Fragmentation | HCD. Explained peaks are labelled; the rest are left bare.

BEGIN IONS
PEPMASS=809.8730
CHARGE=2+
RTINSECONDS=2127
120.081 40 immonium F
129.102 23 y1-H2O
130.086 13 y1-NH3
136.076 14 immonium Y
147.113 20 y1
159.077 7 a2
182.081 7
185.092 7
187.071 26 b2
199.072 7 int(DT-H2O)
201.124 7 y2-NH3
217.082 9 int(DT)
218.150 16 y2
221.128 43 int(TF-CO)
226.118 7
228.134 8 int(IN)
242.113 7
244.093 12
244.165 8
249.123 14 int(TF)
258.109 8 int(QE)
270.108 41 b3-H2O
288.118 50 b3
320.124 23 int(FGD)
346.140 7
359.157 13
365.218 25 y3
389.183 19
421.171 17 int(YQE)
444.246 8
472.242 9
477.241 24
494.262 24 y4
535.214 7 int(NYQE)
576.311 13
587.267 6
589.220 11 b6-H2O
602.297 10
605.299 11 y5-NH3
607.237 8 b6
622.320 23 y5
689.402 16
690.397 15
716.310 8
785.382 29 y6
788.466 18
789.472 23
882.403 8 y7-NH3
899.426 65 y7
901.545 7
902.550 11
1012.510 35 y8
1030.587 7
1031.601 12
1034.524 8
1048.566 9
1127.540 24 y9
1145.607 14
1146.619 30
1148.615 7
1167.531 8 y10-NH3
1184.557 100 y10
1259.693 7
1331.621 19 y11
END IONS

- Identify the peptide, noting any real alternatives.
  ADTFGDINYQEFAK [very strong, 99%]

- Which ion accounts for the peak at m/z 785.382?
  The peak at m/z 785.382 is the ion y6, which here means the last 6 residues (YQEFAK), charge 1+.

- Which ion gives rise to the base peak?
  m/z 1184.557: y10, the last 10 residues (GDINYQEFAK), charge 1+.